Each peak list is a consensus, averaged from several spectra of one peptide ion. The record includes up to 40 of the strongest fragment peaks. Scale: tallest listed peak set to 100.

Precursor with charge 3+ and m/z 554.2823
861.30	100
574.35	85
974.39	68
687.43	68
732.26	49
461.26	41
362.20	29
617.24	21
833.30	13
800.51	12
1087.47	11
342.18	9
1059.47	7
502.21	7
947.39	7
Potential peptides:
1) RGQC[Carbamidomethyl]DDELIIVTNK (0.99)
Modified residues: carbamidomethylation on C4 | Elemental formula: C68H117N21O25S | Monoisotopic mass: 1659.8250 Da | Stretches of unproven order: R1-Q3, T12-K14
What each peak is: 861.30 b7+, 574.35 y5+, 974.39 b8+, 687.43 y6+, 732.26 b6+, 461.26 y4+, 362.20 y3+, 617.24 b5+, 833.30 a7+, 800.51 y7+, 1087.47 b9+, 342.18 b3+, 1059.47 a9+, 502.21 b4+

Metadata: The sample was sourced from Zea mays. Fragmentation technique: CID.